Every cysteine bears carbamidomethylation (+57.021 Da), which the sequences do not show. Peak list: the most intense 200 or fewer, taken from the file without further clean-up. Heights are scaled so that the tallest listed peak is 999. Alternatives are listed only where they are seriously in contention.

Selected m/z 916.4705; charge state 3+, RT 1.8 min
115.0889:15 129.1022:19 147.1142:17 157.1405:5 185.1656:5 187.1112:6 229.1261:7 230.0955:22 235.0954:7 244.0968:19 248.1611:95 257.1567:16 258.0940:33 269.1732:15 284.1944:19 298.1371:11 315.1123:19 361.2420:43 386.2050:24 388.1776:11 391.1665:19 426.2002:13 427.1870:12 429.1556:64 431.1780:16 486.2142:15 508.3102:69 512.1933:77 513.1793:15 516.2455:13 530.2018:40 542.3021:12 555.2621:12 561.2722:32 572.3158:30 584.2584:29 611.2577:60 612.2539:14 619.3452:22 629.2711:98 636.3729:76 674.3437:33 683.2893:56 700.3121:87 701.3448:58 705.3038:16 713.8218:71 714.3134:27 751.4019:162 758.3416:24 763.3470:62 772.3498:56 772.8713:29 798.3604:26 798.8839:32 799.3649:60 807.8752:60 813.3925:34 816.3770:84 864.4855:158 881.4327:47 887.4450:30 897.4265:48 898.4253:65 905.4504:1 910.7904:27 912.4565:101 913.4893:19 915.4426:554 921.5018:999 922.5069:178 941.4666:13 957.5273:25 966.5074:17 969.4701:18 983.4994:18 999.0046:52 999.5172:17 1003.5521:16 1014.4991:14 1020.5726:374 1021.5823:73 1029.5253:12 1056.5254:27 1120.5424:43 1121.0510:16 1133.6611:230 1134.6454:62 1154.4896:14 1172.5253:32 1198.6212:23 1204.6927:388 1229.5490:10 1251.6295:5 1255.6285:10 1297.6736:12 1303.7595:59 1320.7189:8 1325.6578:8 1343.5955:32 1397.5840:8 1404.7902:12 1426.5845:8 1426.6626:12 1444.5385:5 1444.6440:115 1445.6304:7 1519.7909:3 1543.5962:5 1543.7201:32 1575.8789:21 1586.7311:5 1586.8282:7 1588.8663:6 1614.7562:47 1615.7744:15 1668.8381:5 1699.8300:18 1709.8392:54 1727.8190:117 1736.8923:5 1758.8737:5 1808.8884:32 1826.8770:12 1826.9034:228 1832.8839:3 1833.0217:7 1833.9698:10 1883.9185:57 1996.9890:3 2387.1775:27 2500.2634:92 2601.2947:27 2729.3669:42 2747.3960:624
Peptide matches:
#1 KQESVEDVPCGNTVALVGLDQFITK (0.99)
Modifications: only the fixed ones
Molecular formula: C119H195N31O41S
Monoisotopic mass: 2746.3847 Da
Matched intensity: 75%
Bonds covered: 20 of 24
Measured neutral mass: 2746.390 Da
Interpreted peaks:
y1-H2O	129.10
y1	147.11
y2	248.16
b2	257.16
internal PCG	315.11
y3	361.24
b3	386.21
internal PCGN	429.16
internal SVED	431.18
y4	508.31
internal PCGNT	530.20
b5	572.32
y5-NH3	619.35
internal PCGNTV	629.27
y5	636.37
b6	701.34
b13-H2O^2+	713.82
b13-NH3^2+	714.31
y6	751.40
b14-H2O^2+	763.35
b14^2+	772.35
b7-H2O	798.36
b15-H2O^2+	798.88
b15-NH3^2+	799.36
b15^2+	807.88
b7	816.38
y7	864.49
b8-H2O	897.43
b8-NH3	898.43
b17-NH3^2+	905.45
precursor-NH3^3+	910.79
y8	921.50
y8 iso1	922.51
y18-H2O^2+	957.53
y18^2+	966.51
b19^2+	999.00
y9-NH3	1003.55
y9	1020.57
y9 iso1	1021.58
b20^2+	1056.53
b21^2+	1120.54
b21^2+ iso1	1121.05
y10	1133.66
b10	1172.53
y11	1204.69
b11	1229.55
y12	1303.76
b12	1343.60
y13	1404.79
b13	1444.64
b14	1543.72
y15	1575.88
b15	1614.76
a16	1699.83
b16-H2O	1709.84
b16	1727.82
b17-H2O	1808.89
b17	1826.90
b18	1883.92
b19	1996.99
b22	2387.18
b23	2500.26
b24	2601.29
precursor	2747.40

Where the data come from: Embryos from imbibed half-grains were extracted in 8 M urea, digested with Lys-C and trypsin, and SDB-XC desalted. Phosphopeptides were enriched by HAMMOC titania tips and analysed by LC-MS/MS on a TripleTOF 5600. Sample conditions: organism: Hordeum vulgare; strain: Golden Promise; material: embryo; extract: phosphopeptide enrichment (HAMMOC, titania). The protein sample was treated with trypsin for digestion. Mass spectrometer: TripleTOF 5600.